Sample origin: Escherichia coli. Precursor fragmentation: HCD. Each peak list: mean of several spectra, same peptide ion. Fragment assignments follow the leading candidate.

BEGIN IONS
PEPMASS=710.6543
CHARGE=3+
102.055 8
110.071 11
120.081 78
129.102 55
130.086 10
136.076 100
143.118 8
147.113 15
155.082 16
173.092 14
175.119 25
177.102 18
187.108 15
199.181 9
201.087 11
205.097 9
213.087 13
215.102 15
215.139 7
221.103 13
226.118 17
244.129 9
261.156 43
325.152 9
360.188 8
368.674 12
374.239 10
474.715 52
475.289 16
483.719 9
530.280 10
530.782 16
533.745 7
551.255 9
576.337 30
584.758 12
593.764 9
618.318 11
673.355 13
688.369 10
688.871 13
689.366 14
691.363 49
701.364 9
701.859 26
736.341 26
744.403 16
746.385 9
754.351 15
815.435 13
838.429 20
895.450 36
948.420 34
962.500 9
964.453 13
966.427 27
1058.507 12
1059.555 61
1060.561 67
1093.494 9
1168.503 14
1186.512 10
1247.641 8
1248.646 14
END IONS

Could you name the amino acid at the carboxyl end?
K (lysine).

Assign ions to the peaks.
* 147.113 = y_1 +K
* 261.156 = y_2 +N
* 374.239 = y_3 +I
* 475.289 = y_4 +T
* 576.337 = y_5 +T
* 691.363 = y_6 +D
* 838.429 = y_7 +F
* 895.450 = y_8 +G
* 1058.507 = y_9 +Y
* 201.087 = b_2 +EA
* 226.118 = b_4 2+ +IH
* 129.102 = y_1-H2O
* 130.086 = y_1-NH3
* 244.129 = y_2-NH3
* 673.355 = y_6-H2O
* 102.055 = a_1
* 173.092 = a_2
* 110.071 = H immonium
* 120.081 = F immonium
* 136.076 = Y immonium

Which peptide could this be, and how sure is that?
1) EAIHM(+15.99)Y(+42.01)GPDYGFDTTINK - 98%

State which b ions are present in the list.
b2 and b4.

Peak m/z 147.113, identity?
At m/z 147.113 the ion is y_1, which denotes the last residue (K), charge 1+.